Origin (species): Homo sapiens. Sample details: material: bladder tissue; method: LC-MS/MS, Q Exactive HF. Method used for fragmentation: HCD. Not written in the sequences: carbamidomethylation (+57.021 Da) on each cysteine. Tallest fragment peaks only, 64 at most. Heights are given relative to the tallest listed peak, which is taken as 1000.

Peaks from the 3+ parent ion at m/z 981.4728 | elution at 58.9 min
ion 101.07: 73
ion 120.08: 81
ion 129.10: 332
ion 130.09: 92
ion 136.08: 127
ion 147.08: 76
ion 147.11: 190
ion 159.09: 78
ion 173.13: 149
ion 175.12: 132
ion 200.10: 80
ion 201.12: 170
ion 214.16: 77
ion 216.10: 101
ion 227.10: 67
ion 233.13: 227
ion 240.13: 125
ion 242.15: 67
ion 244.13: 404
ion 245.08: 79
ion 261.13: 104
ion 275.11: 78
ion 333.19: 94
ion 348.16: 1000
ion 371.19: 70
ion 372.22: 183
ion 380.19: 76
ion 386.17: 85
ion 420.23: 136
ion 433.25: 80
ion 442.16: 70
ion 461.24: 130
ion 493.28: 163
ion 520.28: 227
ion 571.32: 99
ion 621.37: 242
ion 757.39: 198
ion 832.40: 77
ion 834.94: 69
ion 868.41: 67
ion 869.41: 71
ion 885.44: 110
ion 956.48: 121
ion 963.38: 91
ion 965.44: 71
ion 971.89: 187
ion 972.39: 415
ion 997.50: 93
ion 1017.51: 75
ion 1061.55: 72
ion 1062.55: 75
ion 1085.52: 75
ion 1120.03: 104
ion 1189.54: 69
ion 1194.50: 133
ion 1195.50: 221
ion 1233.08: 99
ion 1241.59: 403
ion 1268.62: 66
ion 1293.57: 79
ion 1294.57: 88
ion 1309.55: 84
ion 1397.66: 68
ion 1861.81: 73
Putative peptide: TVM[Oxidation]IPGPQLKPEEEYEEAQGEAQKPQ, probability 0.90
PTMs: oxidation on M3; Elemental formula: C127H200N32O46S; Monoisotopic mass: 2941.4015 Da; Share of listed intensity explained: 48%; Cleavages seen: 12 of 25; Source protein: Large ribosomal subunit protein mL45 (MRPL45, Q9BRJ2); Protein positions: 279-304; Neutral mass: 2941.397 Da
Interpreted peaks: 101.07 immonium Q, 136.08 immonium Y, 147.08 y(1), 173.13 a(2), 201.12 b(2), 227.10 y(2)-17, 244.13 y(2), 348.16 b(3), 372.22 y(3), 380.19 int PGPQ, 386.17 int EAQG, 433.25 a(4), 461.24 b(4), 493.28 int PGPQL, 571.32 y(5), 621.37 int PGPQLK, 757.39 y(7), 868.41 y(8)-17, 885.44 y(8), 956.48 y(9), 1085.52 y(10), 1233.08 y(22)-17(2+), 1241.59 y(22)(2+), 1861.81 y(16)